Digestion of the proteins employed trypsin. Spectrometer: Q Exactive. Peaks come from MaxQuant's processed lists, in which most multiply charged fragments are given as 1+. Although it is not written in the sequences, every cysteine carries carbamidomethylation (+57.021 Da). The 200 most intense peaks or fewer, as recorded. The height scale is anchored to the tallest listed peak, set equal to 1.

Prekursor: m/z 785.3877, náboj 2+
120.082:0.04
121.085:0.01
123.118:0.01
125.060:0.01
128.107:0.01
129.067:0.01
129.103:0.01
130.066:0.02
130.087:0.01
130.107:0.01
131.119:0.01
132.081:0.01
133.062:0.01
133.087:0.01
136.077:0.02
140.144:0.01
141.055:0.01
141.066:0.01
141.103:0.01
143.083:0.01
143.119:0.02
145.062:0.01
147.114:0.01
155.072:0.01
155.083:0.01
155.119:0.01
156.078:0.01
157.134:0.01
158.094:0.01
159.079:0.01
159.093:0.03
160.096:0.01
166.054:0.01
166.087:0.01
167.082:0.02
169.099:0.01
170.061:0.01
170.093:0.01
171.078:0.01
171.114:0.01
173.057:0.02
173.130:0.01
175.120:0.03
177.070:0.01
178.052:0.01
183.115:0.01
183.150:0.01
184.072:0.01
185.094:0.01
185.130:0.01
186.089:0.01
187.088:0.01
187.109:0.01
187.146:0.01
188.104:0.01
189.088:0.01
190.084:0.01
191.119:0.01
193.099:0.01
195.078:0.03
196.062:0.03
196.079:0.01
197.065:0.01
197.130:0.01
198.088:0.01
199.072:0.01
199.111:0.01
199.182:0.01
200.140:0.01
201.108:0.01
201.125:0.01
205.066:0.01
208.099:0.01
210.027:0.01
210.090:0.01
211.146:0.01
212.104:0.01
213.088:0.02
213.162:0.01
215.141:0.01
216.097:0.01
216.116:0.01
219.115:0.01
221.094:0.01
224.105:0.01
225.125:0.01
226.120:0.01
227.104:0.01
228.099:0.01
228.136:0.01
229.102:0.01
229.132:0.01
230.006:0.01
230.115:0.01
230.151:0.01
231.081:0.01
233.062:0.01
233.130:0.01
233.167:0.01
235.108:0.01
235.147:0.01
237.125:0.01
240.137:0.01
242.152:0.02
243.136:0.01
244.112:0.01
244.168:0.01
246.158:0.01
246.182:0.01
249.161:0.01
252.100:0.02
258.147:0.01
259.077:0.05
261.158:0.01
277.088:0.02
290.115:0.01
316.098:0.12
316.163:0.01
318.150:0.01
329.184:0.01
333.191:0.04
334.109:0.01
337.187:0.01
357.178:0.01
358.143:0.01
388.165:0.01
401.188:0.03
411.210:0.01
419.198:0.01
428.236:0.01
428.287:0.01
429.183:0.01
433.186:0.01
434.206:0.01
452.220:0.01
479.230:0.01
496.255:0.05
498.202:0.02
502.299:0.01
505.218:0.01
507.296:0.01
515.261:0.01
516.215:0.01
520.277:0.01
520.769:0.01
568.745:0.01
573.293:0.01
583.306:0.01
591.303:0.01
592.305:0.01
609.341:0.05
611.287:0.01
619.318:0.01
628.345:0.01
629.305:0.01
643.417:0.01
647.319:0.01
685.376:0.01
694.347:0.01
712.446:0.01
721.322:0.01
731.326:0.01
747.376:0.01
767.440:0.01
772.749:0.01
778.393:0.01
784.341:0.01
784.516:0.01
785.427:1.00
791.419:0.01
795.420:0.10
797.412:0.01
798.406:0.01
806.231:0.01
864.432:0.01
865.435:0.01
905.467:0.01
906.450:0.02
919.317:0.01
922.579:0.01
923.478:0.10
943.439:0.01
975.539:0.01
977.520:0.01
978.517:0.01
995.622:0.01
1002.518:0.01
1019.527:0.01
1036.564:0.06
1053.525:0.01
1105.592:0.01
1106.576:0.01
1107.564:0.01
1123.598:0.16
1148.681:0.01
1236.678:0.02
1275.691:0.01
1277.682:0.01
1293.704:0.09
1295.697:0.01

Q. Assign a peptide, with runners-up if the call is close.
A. EM(+15.99)GLSLQWLYSAR - confident

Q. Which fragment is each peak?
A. 136.08 (immonium Y), 141.07 (SA-H2O internal), 143.12 (GL-CO internal), 158.09 (y(1)-NH3), 159.08 (SA internal), 159.09 (immonium W), 160.10 (immonium W isotope), 171.11 (GL internal), 173.13 (LS-CO internal), 175.12 (y(1)), 177.07 (M(+15.99)G-CO internal), 183.12 (LS-H2O internal), 201.13 (LS internal), 205.07 (M(+15.99)G internal), 213.09 (b(2)-CH4SO), 229.13 (y(2)-NH3), 240.14 (GLS-H2O internal), 242.15 (LQ internal), 246.16 (y(2)), 258.15 (GLS internal), 259.08 (b(2)-H2O), 277.09 (b(2)), 316.10 (b(3)-H2O), 316.16 (y(3)-NH3), 318.15 (M(+15.99)GL internal), 329.18 (SLQ internal), 333.19 (y(3)), 334.11 (b(3)), 428.24 (LQW internal), 429.18 (b(4)-H2O), 479.23 (y(4)-NH3), 496.26 (y(4)), 515.26 (SLQW internal), 516.22 (b(5)-H2O), 609.34 (y(5)), 629.31 (b(6)-H2O), 778.39 (y(6)-NH3), 795.42 (y(6)), 905.47 (y(7)-H2O), 906.45 (y(7)-NH3), 923.48 (y(7)), 943.44 (b(8)-H2O), 1036.56 (y(8)), 1105.59 (y(9)-H2O), 1106.58 (y(9)-NH3), 1123.60 (y(9)), 1236.68 (y(10)), 1275.69 (y(11)-H2O), 1293.70 (y(11))

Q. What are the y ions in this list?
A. y1, y2, y3, y4, y5, y6, y7, y8, y9, y10 and y11.